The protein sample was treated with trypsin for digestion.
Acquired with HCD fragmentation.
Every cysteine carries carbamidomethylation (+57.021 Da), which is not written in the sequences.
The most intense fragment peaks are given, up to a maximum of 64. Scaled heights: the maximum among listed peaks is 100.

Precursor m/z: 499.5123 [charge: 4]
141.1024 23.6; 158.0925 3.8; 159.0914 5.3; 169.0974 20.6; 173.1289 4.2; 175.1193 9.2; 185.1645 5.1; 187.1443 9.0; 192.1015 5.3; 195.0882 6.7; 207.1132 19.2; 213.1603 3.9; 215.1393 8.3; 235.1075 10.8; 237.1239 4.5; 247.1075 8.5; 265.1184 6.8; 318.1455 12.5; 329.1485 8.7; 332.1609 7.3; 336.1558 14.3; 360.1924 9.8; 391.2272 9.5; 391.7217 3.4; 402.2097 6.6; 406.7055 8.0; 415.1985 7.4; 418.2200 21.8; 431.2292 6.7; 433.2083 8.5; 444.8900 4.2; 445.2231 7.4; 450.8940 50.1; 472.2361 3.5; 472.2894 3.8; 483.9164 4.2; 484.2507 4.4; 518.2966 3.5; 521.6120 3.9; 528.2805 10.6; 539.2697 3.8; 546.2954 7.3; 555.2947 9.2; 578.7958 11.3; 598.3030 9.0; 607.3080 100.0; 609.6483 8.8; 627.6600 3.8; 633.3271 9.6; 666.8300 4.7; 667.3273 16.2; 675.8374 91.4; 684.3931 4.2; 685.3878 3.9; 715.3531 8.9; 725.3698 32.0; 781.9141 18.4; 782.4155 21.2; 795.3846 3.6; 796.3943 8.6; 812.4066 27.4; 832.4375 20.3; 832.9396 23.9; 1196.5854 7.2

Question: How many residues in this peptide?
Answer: A total of 18 residues.

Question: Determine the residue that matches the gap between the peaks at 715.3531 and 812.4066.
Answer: It works out to 97.0535, which fits proline (P) (residue mass 97.0528).

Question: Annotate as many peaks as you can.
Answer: 141.1024 a2+; 158.0925 y1-NH3+; 159.0914 imm W; 169.0974 b2+; 175.1193 y1+; 185.1645 int. LV-CO; 187.1443 int. TL-CO; 195.0882 int. HG; 207.1132 int. AY-CO; 213.1603 int. LV; 215.1393 int. TL; 235.1075 int. AY; 237.1239 int. YT-CO; 247.1075 int. YT-H2O; 265.1184 int. YT; 318.1455 int. AYT-H2O; 332.1609 b3+; 336.1558 int. AYT; 402.2097 int. GTSR; 406.7055 y7++; 415.1985 b4-H2O+; 418.2200 y3+; 433.2083 b4+; 450.8940 y12+++; 483.9164 y13+++; 484.2507 y13+++ M+1; 518.2966 a5+; 521.6120 y14+++; 546.2954 b5+; 555.2947 y15+++; 578.7958 y10++; 598.3030 y11-H2O++; 607.3080 y11++; 609.6483 y16+++; 633.3271 y17+++; 666.8300 y12-H2O++; 667.3273 y12-NH3++; 675.8374 y12++; 715.3531 y6+; 725.3698 y13++; 781.9141 y14++; 782.4155 b7+; 795.3846 y7-NH3+; 812.4066 y7+; 832.4375 y15++; 832.9396 y15++ M+1; 1196.5854 y11-NH3+

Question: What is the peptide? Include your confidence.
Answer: PAYTLVHGTSRPPAEWGR (prob. 0.99)

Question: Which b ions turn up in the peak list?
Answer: b2, b3, b4, b5 and b7.